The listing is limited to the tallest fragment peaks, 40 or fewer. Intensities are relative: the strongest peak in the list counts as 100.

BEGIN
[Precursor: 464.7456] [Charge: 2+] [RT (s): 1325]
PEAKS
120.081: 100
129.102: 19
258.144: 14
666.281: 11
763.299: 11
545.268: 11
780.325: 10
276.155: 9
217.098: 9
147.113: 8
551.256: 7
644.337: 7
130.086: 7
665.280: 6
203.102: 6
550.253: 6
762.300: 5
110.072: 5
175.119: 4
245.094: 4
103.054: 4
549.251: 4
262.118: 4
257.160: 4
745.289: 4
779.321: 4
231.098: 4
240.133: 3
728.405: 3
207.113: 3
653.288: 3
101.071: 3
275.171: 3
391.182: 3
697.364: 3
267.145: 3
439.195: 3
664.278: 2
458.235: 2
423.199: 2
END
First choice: not identified
Observed mass: 927.477 Da

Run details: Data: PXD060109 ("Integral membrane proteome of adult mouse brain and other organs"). Source organism: Mus musculus. Conditions of this sample: genotype: wild type; material: skeletal muscle; extract: integral membrane fraction (carbonate-extracted); time: adult. Digestion protease: trypsin.